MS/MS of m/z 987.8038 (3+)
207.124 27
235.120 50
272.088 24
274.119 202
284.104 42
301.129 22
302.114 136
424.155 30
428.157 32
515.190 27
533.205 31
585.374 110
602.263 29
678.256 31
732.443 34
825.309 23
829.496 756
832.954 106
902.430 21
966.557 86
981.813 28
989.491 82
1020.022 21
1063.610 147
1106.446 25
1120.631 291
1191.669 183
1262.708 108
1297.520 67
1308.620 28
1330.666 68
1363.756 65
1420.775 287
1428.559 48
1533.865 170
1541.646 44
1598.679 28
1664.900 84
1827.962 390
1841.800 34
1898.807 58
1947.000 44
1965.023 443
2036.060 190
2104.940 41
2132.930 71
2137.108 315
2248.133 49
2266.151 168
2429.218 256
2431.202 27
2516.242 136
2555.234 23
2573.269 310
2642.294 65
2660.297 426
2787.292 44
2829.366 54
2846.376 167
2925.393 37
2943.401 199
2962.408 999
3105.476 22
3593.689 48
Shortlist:
- DWSGSYETAHYMLGTAAGPHPFPTIVR	0.99
Mods: none
Chemical formula: C135H193N35O39S
Precursor mass error: -0.7 ppm
Intensity explained: 79%
Observed mass: 2960.390 Da
Order not shown by the fragments: P23-V26
Ions assigned: 207.124 (internal-PH-CO), 235.120 (internal-PH), 274.119 (a2), 284.104 (b2-H2O), 301.129 (internal-HY), 302.114 (b2), 428.157 (b4-H2O), 515.190 (b5-H2O), 533.205 (b5), 585.374 (y5), 678.256 (b6-H2O), 732.443 (y6), 825.309 (b7), 829.496 (y7), 832.954 (y16(2+)), 966.557 (y8), 981.813 (parent-H2O(3+)), 1063.610 (y9), 1120.631 (y10), 1191.669 (y11), 1262.708 (y12), 1297.520 (b11), 1330.666 (y25(2+)), 1363.756 (y13), 1420.775 (y14), 1428.559 (b12), 1533.865 (y15), 1541.646 (b13), 1664.900 (y16), 1827.962 (y17), 1841.800 (b17), 1898.807 (b18), 1947.000 (y18-H2O), 1965.023 (y18), 2036.060 (y19), 2132.930 (b20), 2137.108 (y20), 2248.133 (y21-H2O), 2266.151 (y21), 2429.218 (y22), 2516.242 (y23), 2573.269 (y24), 2642.294 (y25-H2O), 2660.297 (y25), 2787.292 (b26), 2829.366 (y26-NH3), 2846.376 (y26)

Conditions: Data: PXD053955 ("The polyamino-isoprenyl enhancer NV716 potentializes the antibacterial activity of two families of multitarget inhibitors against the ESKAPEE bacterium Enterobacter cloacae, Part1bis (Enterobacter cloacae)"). This one is from Enterobacter cloacae. Sample details: strain: ATCC 23355; material: cell lysate; extract: streptavidin enrichment of click-labelled proteins. Proteins were subjected to digestion with trypsin. Recorded on Q Exactive Plus. Fragments with a clear isotope pattern were recalculated as singly charged ions.